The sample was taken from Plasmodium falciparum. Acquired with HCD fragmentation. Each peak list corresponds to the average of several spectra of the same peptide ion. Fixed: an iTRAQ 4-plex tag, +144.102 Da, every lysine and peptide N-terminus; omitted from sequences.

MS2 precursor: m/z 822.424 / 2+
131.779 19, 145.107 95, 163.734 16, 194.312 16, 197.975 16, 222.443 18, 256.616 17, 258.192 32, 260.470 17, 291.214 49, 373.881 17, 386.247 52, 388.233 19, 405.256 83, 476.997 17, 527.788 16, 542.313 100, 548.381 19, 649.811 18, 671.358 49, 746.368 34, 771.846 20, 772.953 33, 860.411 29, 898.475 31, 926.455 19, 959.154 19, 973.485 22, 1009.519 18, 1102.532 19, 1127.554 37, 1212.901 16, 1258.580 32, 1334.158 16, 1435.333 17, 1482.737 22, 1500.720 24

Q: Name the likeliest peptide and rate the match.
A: IQMNDNIEHNK, probability 0.99

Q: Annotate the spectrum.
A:
intact tag: 145.107
b(1): 258.192
y(1): 291.214
b(2): 386.247
y(2)-NH3: 388.233
y(2): 405.256
y(3): 542.313
y(4): 671.358
b(5): 746.368
b(6): 860.411
y(6): 898.475
b(7): 973.485
b(8): 1102.532
y(8): 1127.554
y(9): 1258.580